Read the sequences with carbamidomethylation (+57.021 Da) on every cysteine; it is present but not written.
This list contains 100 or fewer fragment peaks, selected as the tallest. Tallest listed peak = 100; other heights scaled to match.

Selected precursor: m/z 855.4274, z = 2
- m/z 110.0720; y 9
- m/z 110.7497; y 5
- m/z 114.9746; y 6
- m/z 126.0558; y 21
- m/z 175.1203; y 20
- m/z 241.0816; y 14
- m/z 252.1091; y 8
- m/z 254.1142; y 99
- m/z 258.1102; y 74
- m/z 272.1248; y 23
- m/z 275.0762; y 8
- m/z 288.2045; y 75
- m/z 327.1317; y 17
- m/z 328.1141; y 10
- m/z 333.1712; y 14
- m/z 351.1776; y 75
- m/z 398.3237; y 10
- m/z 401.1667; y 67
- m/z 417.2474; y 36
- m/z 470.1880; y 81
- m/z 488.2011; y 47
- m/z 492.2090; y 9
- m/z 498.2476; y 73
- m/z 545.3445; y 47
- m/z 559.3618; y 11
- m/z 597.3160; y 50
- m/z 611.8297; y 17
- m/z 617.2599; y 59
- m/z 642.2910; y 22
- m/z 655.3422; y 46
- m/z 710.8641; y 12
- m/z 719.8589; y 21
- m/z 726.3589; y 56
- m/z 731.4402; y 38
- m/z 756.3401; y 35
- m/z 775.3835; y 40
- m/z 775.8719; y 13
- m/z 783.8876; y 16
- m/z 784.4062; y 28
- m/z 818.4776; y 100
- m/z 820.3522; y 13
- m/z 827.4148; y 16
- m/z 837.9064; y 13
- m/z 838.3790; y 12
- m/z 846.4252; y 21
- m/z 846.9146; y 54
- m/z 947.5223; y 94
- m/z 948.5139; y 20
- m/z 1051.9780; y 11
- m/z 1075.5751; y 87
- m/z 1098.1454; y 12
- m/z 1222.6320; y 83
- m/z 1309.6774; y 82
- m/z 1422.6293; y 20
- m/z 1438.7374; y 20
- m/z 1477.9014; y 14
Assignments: y1 = 175.1203, y2 = 288.2045, y3 = 417.2474, y4 = 545.3445, y6 = 731.4402, y7 = 818.4776, y8 = 947.5223, y9 = 1075.5751, y10 = 1222.6320, y10 2+ = 611.8297, y11 = 1309.6774, y11 2+ = 655.3422, y12 = 1438.7374, y12 2+ = 719.8589, y13 2+ = 783.8876, b2 = 272.1248, b3 = 401.1667, b4 = 488.2011, b12 = 1422.6293, y12-H2O 2+ = 710.8641, y13-NH3 2+ = 775.3835, b2-H2O = 254.1142, b4-H2O = 470.1880, b5-H2O = 617.2599, parent-H2O 2+ = 846.4252, parent-NH3 2+ = 846.9146, QE internal = 258.1102, QESF internal = 492.2090
Top hit: [Acetyl]-TQESFQESSVKELR (confidence 99%)
Modified residues: acetylation on the N-terminus | Monoisotopic mass: 1708.8268 Da | Precursor mass error: +7.9 ppm | Cleavages seen: 12 of 13 | Neutral mass: 1708.840 Da

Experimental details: Species of origin: Homo sapiens. Fragment ions were generated by HCD.